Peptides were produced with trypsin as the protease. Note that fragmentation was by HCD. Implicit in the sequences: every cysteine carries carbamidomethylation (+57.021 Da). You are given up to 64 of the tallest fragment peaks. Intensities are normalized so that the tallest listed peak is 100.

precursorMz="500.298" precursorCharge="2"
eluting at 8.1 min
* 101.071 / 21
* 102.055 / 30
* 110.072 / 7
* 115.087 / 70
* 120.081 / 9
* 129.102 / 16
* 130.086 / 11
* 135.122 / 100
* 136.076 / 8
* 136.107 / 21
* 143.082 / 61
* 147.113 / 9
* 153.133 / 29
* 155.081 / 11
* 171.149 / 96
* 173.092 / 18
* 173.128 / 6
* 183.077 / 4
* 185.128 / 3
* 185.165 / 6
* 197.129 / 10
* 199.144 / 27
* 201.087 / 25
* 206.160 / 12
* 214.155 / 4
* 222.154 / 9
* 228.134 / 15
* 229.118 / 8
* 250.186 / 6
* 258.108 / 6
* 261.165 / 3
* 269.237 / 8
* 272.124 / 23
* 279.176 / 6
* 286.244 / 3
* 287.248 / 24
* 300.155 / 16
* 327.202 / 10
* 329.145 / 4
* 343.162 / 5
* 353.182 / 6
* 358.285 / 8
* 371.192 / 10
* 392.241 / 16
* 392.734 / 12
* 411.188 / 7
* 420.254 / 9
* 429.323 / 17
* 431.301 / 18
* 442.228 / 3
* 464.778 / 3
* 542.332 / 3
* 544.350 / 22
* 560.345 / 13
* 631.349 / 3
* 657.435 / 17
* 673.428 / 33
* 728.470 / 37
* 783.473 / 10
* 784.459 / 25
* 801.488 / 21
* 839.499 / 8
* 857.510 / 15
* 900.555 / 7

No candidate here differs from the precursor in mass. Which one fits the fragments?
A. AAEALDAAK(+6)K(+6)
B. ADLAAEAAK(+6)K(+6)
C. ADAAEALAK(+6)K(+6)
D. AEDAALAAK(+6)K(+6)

AAEALDAAK(+6)K(+6) (A).

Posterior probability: 0.99
Ion assignments:
- y1+, 153.133
- y2+, 287.248
- y3+, 358.285
- y4+, 429.323
- y5+, 544.350
- y6+, 657.435
- y7+, 728.470
- y8+, 857.510
- y9++, 464.778
- b2+, 143.082
- b3+, 272.124
- b4+, 343.162
- y1-H2O+, 135.122
- y1-NH3+, 136.107
- y2-H2O+, 269.237
- y8-H2O+, 839.499
- y8-H2O++, 420.254
- a2+, 115.087
- internal DAA, 258.108
- internal ALD, 300.155
- internal ALDA, 371.192
- E immonium, 102.055